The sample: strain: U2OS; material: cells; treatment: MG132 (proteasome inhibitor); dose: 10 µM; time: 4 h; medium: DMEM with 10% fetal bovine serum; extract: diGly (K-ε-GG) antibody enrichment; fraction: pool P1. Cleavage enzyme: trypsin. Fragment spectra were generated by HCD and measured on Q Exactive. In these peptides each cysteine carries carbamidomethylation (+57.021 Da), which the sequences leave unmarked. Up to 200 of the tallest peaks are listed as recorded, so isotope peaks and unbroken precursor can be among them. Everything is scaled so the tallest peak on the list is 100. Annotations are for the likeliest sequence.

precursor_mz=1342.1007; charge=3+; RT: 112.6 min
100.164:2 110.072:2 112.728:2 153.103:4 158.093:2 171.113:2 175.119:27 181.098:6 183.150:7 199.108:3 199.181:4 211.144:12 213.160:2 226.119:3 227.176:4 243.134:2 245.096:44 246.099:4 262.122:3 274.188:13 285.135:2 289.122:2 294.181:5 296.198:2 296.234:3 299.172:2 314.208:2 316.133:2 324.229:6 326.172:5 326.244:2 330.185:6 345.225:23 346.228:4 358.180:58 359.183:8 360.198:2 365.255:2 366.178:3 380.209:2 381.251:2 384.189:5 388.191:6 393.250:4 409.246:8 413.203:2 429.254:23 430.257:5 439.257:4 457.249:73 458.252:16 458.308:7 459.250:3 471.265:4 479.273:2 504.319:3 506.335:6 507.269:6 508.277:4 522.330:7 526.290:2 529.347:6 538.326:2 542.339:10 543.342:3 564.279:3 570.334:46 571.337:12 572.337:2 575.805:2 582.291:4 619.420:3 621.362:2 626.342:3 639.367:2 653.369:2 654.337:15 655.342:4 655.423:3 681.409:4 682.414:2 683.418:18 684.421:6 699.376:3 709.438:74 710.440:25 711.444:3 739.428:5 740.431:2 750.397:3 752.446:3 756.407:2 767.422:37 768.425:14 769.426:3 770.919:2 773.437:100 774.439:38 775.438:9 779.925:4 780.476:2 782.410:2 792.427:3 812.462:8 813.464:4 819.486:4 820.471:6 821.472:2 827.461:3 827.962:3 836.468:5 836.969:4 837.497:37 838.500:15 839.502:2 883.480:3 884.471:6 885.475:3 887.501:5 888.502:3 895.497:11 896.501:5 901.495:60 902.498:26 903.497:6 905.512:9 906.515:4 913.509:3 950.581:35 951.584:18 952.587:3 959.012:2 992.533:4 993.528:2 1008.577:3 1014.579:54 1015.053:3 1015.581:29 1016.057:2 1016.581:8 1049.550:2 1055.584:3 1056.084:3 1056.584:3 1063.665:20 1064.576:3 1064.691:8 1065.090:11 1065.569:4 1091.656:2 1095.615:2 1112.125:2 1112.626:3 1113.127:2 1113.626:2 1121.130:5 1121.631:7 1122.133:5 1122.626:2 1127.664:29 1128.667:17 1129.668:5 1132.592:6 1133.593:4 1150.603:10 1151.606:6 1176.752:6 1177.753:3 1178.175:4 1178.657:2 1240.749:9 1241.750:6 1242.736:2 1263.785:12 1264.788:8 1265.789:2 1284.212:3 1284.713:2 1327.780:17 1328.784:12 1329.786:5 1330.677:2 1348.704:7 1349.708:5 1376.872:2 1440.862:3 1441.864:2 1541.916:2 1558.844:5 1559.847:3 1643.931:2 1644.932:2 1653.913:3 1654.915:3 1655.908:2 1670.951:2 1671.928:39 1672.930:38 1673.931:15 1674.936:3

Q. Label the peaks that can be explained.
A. 175.119 y1 +R, 274.188 y2 +V, 345.225 y3 +A, 458.308 y4 +L, 529.347 y5 +A, 773.437 y7 +PM(ox), 901.495 y8 +Q, 1014.579 y9 +I, 1127.664 y10 +L, 1240.749 y11 +L, 1327.780 y12 +S, 1440.862 y13 +I, 1541.916 y14 +T, 1670.951 y15 +E, 299.172 b3 +NAL, 507.269 b5 +AH, 654.337 b6 +F, 767.422 b7 +L, 992.533 b9 +PQ, 1049.550 b10 +G, 1150.603 b11 +T, 575.805 b11++, 1348.704 b13 +PT, 1558.844 b15 +PL, 779.925 b15++, 1671.928 b16 +I, 836.468 b16++, 1015.053 b19++ +PM(ox)L, 1121.130 b21++ +VI, 330.185 y6-NH3++, 709.438 y7-CH4SO, 756.407 y7-NH3, 837.497 y8-CH4SO, 884.471 y8-NH3, 950.581 y9-CH4SO, 1063.665 y10-CH4SO, 1176.752 y11-CH4SO, 1263.785 y12-CH4SO, 1376.872 y13-CH4SO, 750.397 b7-NH3, 1132.592 b11-H2O, 770.919 b15-H2O++, 1653.913 b16-H2O, 827.461 b16-H2O++, 1055.584 b20-H2O++, 1112.125 b21-H2O++, 1112.626 b21-NH3++, 1284.212 b24-NH3++, 158.093 a2, 479.273 a5, 626.342 a6, 739.428 a7, 1643.931 a16, 171.113 internal AV, 181.098 internal TP-H2O, 183.150 internal LP-CO, 199.108 internal TP, 199.181 internal LI-CO, 211.144 internal LP, 213.160 internal LV, 226.119 internal PQ, 227.176 internal LI, 243.134 internal IE, 245.096 internal PM(ox), 285.135 internal HF, 296.198 internal ISL-H2O, 314.208 internal ISL, 316.133 internal PM(ox)A, 324.229 internal PLI, 326.244 internal LVI, 358.180 internal IPM(ox), 360.198 internal M(ox)LV, 384.189 internal PQGT, 409.246 internal PTPL, 457.249 internal PM(ox)LV, 471.265 internal LIPM(ox), 522.330 internal PTPLI, 570.334 internal PM(ox)LVI, 582.291 internal PQGTPT, 683.418 internal PM(ox)LVII, 110.072 imm. H, 246.099 internal PM(ox) M+1, 346.228 y3 M+1, 359.183 internal IPM(ox) M+1, 458.252 internal PM(ox)LV M+1, 508.277 b5 M+1, 571.337 internal PM(ox)LVI M+1, 572.337 internal PM(ox)LVI M+2, 655.342 b6 M+1, 684.421 internal PM(ox)LVII M+1, 710.440 y7-CH4SO M+1, 711.444 y7-CH4SO M+2, 740.431 a7 M+1, 768.425 b7 M+1, 769.426 b7 M+2, 774.439 y7 M+1, 775.438 y7 M+2, 827.962 b16-H2O++ M+1, 836.969 b16++ M+1, 838.500 y8-CH4SO M+1, 839.502 y8-CH4SO M+2, 885.475 y8-NH3 M+1, 902.498 y8 M+1, 903.497 y8 M+2, 951.584 y9-CH4SO M+1, 952.587 y9-CH4SO M+2, 993.528 b9 M+1, 1015.581 y9 M+1, 1016.581 y9 M+2, 1056.084 b20-H2O++ M+1, 1056.584 b20-H2O++ M+2, 1113.127 b21-NH3++ M+1, 1113.626 b21-NH3++ M+2, 1121.631 b21++ M+1, 1122.133 b21++ M+2, 1122.626 b21++ M+3, 1128.667 y10 M+1, 1129.668 y10 M+2, 1133.593 b11-H2O M+1, 1151.606 b11 M+1, 1177.753 y11-CH4SO M+1, 1241.750 y11 M+1, 1264.788 y12-CH4SO M+1, 1265.789 y12-CH4SO M+2, 1284.713 b24-NH3++ M+1, 1328.784 y12 M+1, 1329.786 y12 M+2, 1349.708 b13 M+1, 1441.864 y13 M+1, 1559.847 b15 M+1, 1644.932 a16 M+1, 1654.915 b16-H2O M+1, 1655.908 b16-H2O M+2, 1672.930 b16 M+1, 1673.931 b16 M+2, 1674.936 b16 M+3

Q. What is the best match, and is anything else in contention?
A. NALAHFLPQGTPTPLIPM(ox)LVIIETISLLIQPM(ox)ALAVR [confident, 99%]